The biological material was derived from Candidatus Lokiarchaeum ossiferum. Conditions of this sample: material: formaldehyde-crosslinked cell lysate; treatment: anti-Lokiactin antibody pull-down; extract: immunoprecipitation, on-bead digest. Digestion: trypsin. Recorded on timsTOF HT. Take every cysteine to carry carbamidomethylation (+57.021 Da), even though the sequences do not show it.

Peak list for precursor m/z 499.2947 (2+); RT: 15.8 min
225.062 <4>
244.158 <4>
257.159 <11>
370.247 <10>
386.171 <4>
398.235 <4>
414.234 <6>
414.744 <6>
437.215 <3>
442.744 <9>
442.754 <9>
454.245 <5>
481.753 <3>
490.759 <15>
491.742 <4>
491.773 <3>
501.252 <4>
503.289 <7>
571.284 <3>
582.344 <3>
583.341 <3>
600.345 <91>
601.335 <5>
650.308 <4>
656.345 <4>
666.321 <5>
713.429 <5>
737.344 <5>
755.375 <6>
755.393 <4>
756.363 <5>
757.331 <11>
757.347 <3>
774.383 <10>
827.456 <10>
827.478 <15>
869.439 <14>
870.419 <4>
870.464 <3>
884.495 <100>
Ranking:
1) IGGGIPNNKK [98%]
PTMs: none
Molecular formula: C43H76N14O13
Precursor mass error: +3.2 ppm
Intensity explained: 58%
Bonds covered: 5 of 9
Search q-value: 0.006
From protein: 4Fe-4S ferredoxin-type domain-containing protein (NEF87_001208, A0ABY6HN34)
Species: Candidatus Lokiarchaeum
Order taken from the database: N7-K10
Marked peaks: 503.289 [y4], 600.345 [y5], 713.429 [y6], 827.478 [y8], 414.234 [y8++], 884.495 [y9], 442.754 [y9++], 398.235 [b5], 370.247 [a5]